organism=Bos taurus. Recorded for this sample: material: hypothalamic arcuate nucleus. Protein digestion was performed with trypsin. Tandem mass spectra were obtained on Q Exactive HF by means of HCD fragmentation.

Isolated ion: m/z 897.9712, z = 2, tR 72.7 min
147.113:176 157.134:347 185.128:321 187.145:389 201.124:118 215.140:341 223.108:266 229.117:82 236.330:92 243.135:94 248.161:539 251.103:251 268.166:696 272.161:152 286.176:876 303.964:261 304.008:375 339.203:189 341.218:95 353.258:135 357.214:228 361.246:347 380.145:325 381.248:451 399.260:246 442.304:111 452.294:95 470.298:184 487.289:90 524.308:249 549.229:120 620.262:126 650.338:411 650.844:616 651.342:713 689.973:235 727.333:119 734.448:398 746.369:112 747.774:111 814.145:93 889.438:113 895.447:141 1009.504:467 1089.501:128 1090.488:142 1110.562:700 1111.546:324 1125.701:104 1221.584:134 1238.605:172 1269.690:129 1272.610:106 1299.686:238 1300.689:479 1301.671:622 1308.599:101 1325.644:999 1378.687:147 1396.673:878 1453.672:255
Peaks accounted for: 147.113 (y1), 248.161 (y2), 361.246 (y3), 524.308 (y4), 734.448 (y6), 1009.504 (y8), 1110.562 (y9), 1238.605 (y10), 1325.644 (y11), 1396.673 (y12), 185.128 (b2), 286.176 (b3), 399.260 (b4), 470.298 (b5), 1221.584 (y10-NH3), 1308.599 (y11-NH3), 268.166 (b3-H2O), 381.248 (b4-H2O), 157.134 (a2), 442.304 (a5), 187.145 (internal IT-CO), 215.140 (internal IT), 272.161 (internal IAS), 487.289 (internal PLYI)
Interpretation: AITIASQTN[Deamidated]C[Carbamidomethyl]PLYITK - 98%
PTMs: deamidation on N9 and carbamidomethylation on C10
Elemental formula: C79H131N19O26S
Calculated mass: 1793.9233 Da
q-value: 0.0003
Source protein: DPYSL3 protein (DPYSL3, A7MBI5)
Measured neutral mass: 1793.928 Da
Order taken from the database: A1-I2, N9-C10, P11-L12